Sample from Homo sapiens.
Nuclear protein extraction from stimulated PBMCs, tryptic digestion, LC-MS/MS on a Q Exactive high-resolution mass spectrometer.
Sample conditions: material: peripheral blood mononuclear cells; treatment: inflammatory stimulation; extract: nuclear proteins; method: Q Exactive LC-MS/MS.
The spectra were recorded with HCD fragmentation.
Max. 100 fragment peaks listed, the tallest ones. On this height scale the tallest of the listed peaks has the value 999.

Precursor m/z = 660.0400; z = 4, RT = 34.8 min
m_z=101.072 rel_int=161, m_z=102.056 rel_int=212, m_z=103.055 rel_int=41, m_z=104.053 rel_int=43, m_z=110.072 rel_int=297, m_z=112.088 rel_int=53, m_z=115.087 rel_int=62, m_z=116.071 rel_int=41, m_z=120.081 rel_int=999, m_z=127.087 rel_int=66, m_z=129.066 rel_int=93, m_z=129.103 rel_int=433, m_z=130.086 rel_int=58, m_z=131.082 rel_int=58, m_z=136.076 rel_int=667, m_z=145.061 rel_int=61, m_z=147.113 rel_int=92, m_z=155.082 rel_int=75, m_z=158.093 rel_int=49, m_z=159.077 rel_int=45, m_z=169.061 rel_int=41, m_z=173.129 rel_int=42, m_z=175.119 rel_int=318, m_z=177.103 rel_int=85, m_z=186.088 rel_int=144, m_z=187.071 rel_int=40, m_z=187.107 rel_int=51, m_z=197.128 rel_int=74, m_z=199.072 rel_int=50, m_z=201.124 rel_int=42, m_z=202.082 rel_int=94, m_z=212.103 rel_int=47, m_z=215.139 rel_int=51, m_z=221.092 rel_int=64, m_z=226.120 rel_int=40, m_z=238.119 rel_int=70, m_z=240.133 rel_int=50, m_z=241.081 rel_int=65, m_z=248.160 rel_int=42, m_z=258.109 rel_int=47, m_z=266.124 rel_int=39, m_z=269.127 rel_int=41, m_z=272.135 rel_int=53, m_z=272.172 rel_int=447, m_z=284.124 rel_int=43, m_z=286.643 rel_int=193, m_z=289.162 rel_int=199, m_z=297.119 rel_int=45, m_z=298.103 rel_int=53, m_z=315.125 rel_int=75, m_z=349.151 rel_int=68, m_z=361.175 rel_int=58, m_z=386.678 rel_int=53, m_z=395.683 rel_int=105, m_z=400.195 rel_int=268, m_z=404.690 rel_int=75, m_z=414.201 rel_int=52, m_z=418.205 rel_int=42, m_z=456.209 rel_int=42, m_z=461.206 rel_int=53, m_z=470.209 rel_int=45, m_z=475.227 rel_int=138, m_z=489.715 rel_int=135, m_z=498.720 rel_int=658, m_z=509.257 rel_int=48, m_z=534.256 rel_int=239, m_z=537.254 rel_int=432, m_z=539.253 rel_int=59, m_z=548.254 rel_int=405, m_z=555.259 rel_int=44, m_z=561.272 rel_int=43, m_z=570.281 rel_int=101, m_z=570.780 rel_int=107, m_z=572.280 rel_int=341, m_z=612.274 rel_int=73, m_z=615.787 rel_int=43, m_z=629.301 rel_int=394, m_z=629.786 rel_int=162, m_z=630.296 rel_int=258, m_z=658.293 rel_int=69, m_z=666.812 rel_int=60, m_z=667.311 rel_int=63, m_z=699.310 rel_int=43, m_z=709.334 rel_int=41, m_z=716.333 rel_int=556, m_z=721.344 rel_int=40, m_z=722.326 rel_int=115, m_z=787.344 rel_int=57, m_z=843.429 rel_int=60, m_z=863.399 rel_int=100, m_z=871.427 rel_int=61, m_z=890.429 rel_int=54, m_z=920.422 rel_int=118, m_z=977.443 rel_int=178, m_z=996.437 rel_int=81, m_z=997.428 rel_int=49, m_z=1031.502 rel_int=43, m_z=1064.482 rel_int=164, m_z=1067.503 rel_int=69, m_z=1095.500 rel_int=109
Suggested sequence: RQDHPSSMGVYGQ[Deamidated]ESGGFSGPGENR
Confidence: 85%
Also possible: RQDHPSSMGVYGQESGGFSGPGENR with an M+1 precursor [15%]
Deamidation and a 13C precursor both add about 1 Da.
Modifications: deamidation on Q13 | Calculated monoisotopic mass: 2636.1310 Da | Error: -0.0 ppm | Backbone bonds with an ion: 20 of 24 | Protein match: RNA-binding protein EWS (EWSR1, Q01844) | Location: 268-292 | Species: Homo sapiens
Ion assignments, taking the likeliest candidate: y1 (175.119); y2 (289.162); y3 (418.205); y4 (475.227); y4++ (238.119); y5 (572.280); y5++ (286.643); y6 (629.301); y7 (716.333); y8 (863.399); y9 (920.422); y10 (977.443); y11 (1064.482); b3 (400.195); b4 (537.254); b4++ (269.127); b6 (721.344); b6++ (361.175); b7++ (404.690); b8++ (470.209); b9 (996.437); b9++ (498.720); b10 (1095.500); b10++ (548.254); b11++ (629.786); b12++ (658.293); b14++ (787.344); y1-NH3 (158.093); y2-NH3 (272.135); y6-NH3 (612.274); y7-NH3 (699.310); b7-H2O++ (395.683); b8-H2O++ (461.206); b9-H2O++ (489.715); b10-H2O++ (539.253); a4 (509.257); a10 (1067.503); int. GP-CO (127.087); int. SG (145.061); int. GP (155.082); int. GQ[Deamidated]-CO (159.077); int. GQ[Deamidated] (187.071); int. SGG (202.082); int. GPG (212.103); int. YG (221.092); int. PGE (284.124); int. SGGF (349.151); Imm-Q (101.072); Imm-E (102.056); Imm-M (104.053); Imm-H (110.072); Imm-R-NH3 (112.088); Imm-F (120.081); Imm-Y (136.076)